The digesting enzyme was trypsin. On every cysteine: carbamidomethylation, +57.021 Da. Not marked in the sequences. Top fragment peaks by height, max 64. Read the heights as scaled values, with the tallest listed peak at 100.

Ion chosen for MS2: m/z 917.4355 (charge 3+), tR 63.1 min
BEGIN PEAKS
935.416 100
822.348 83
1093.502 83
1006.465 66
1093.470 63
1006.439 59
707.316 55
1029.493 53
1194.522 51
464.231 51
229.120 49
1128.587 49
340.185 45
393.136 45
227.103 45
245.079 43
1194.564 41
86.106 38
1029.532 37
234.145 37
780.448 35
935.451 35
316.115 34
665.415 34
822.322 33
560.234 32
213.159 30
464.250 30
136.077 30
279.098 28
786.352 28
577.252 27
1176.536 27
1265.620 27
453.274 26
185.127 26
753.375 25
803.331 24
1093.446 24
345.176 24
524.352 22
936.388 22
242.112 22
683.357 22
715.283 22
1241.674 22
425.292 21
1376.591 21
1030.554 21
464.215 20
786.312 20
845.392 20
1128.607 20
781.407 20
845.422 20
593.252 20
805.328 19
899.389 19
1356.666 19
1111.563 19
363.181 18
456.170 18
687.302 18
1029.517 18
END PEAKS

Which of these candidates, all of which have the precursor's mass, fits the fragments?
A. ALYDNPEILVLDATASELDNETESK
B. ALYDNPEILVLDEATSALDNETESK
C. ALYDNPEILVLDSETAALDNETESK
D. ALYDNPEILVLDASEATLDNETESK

B; ALYDNPEILVLDEATSALDNETESK. Ion types: b and y; matched: 11 for A, 14 for B, 12 for C and 11 for D.

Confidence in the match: 99%
Assignments:
- 234.145: y2
- 363.181: y3
- 464.231: y4
- 707.316: y6
- 822.348: y7
- 935.416: y8
- 1006.465: y9
- 1093.502: y10
- 1194.564: y11
- 185.127: b2
- 577.252: b5
- 1029.532: b9
- 1128.587: b10
- 1241.674: b11
- 345.176: y3-H2O
- 805.328: y7-NH3
- 1176.536: y11-H2O
- 1376.591: y13-H2O
- 560.234: b5-NH3
- 1111.563: b10-NH3
- 213.159: internal-LV
- 227.103: internal-PE
- 279.098: internal-YD
- 340.185: internal-PEI
- 393.136: internal-YDN
- 456.170: internal-DNPE
- 136.077: imm Y